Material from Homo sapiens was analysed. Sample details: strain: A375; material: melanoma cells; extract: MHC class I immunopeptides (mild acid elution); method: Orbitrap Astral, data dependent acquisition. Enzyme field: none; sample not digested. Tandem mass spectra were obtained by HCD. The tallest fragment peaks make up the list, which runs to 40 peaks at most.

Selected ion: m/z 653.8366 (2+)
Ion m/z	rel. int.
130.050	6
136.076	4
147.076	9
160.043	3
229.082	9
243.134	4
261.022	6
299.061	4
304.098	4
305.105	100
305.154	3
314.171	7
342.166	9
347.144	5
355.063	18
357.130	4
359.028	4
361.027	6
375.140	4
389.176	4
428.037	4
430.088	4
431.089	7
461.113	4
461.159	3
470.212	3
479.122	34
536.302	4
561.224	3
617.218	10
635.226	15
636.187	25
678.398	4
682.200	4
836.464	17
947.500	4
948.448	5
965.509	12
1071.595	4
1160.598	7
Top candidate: (ac)-GEIEGTYRVLQ (0.99)
Formula: C57H91N15O20
Matched intensity: 25%
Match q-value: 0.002
Measured neutral mass: 1305.659 Da
Order taken from the database: G1-E2, G5-T6, Y7-R8, V9-L10
Fragment matches:
836.464  y7
965.509  y8
147.076  y1
342.166  b3
229.082  b2
314.171  a3
1160.598  b10
130.050  y1-NH3
948.448  b8
136.076  immonium Y
947.500  y8-H2O
678.398  y5
243.134  y2-NH3